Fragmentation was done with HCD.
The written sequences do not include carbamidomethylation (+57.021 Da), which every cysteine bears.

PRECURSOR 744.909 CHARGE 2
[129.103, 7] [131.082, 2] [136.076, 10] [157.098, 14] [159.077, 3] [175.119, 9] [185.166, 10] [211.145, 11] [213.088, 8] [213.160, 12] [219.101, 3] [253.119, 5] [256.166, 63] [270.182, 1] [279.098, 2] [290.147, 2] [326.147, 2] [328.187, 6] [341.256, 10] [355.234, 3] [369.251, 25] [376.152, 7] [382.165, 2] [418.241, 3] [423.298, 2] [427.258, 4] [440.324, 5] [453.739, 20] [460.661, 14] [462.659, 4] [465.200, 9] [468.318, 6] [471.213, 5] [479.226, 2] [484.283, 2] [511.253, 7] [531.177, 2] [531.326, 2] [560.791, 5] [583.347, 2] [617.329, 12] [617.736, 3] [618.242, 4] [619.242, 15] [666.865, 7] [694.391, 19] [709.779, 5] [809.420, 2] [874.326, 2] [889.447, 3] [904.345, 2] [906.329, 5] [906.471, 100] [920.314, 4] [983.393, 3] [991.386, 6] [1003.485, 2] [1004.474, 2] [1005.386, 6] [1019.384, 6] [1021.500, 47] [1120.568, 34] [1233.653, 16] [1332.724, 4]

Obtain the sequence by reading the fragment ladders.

The precursor ion at m/z 744.909 carries charge 2+, so its neutral mass is 1487.803 Da.

Reading the y ions from the C-terminus, with water plus a proton (19.018) as the start:
y1 175.119: +156.101 = R
y2 290.147: +115.028 = D
y3 418.241: +128.094 = K
y4 531.326: +113.085 = L/I
y5 694.391: +163.065 = Y
y6 809.420: +115.029 = D
y7 906.471: +97.051 = P
y8 1021.500: +115.029 = D
y9 1120.568: +99.068 = V
y10 1233.653: +113.085 = L/I
y11 1332.724: +99.071 = V
The gap from the last y ion to the whole peptide (MH+) is 156.09, which corresponds to a gap, perhaps R, or G + V

Series: b; read from: N-terminus; start: a proton (1.007):
b? 157.098: +156.091 = a gap, perhaps R, or G + V
b? 256.166: +99.068 = V
b? 369.251: +113.085 = L/I
b? 468.318: +99.067 = V
b? 583.347: +115.029 = D

That gives <156.091>VLVDPDYLKDR; these steps do not settle the rest. Mass does not tell L from I, so L stands for either.

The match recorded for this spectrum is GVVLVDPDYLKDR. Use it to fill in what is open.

156.091 = GV (calculated 156.090)
Total: 1487.798 Da calculated, 1487.803 Da from the precursor.

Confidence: high
Fragment ions:
ion	m/z
a2	129.103
immonium Y	136.076
b2	157.098
y1	175.119
int VL-CO	185.166
int DP	213.088
int VL	213.160
b3	256.166
int DY	279.098
y2	290.147
int LVD	328.187
a4	341.256
b4	369.251
int PDY	376.152
y3	418.241
int VLVD	427.258
a5	440.324
y7²⁺	453.739
b5	468.318
y8²⁺	511.253
y4	531.326
y9²⁺	560.791
b6	583.347
y10²⁺	617.329
y11²⁺	666.865
y5	694.391
y6	809.420
y7-NH3	889.447
y7	906.471
y8-H2O	1003.485
y8-NH3	1004.474
y8	1021.500
y9	1120.568
y10	1233.653
y11	1332.724